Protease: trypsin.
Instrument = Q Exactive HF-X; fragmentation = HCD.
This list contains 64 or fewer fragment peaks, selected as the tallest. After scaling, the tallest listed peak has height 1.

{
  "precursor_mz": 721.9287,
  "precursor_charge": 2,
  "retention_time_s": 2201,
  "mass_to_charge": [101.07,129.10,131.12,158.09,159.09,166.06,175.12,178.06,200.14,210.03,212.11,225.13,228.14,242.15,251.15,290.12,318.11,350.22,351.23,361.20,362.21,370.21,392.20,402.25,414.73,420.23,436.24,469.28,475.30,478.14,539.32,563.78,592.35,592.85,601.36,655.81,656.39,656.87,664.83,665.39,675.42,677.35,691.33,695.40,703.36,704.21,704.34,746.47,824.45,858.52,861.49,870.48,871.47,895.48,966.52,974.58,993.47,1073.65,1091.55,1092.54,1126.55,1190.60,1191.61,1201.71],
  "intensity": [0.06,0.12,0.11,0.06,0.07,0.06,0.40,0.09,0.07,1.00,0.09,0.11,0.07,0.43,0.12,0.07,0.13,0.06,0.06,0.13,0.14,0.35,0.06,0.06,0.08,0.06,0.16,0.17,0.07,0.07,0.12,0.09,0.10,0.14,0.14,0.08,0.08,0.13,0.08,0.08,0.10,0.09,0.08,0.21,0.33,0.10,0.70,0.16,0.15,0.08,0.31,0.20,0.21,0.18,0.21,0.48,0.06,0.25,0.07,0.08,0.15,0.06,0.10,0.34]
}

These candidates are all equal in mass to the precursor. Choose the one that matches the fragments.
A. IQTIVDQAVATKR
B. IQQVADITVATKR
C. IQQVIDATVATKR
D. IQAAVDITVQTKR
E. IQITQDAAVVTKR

C

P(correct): 0.99
Matched peaks: 101.07 imm. Q, 158.09 y1-NH3, 175.12 y1, 225.13 b2-NH3, 242.15 b2, 370.21 b3, 469.28 b4, 475.30 y4, 592.35 y11-H2O++, 592.85 y11-NH3++, 601.36 y11++, 656.87 y12-NH3++, 665.39 y12++, 675.42 y6, 746.47 y7, 861.49 y8, 974.58 y9, 1073.65 y10, 1201.71 y11